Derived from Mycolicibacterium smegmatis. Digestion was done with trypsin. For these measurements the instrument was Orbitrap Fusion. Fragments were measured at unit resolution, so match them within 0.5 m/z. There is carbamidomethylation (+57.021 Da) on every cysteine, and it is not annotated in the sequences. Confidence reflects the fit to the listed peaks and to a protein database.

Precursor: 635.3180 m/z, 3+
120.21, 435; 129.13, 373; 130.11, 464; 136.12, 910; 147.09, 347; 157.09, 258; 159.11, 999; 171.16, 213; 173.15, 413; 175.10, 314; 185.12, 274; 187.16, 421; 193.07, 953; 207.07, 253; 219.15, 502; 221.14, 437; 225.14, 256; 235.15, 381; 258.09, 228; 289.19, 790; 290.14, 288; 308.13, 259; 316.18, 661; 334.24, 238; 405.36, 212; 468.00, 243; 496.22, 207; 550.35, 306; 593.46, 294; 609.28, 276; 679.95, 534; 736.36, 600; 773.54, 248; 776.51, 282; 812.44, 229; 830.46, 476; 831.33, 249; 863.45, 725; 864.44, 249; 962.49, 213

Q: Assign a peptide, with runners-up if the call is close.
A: VSFVIGDSHVSIADDNTK
Reliability: high, 99%

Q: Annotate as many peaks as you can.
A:
y1 147.09
y7 776.51
y8 863.45
y9 962.49
y10++ 550.35
y13++ 679.95
y14++ 736.36
b2 187.16
b3 334.24
y1-H2O 129.13
b3-H2O 316.18
a2 159.11
a4 405.36
imm(F) 120.21
y8 M+1 864.44

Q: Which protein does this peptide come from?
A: ErfK/YbiS/YcfS/YnhG family protein (MSMEG_1322, A0QS24), residues 248 to 265.

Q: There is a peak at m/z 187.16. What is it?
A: What appears at m/z 187.16 is b2, namely the first 2 residues (VS), charge 1+.

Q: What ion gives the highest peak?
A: m/z 159.11 is assigned as a2, that is, the first 2 residues (VS), charge 1+, minus CO.

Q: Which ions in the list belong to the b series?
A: b2 and b3.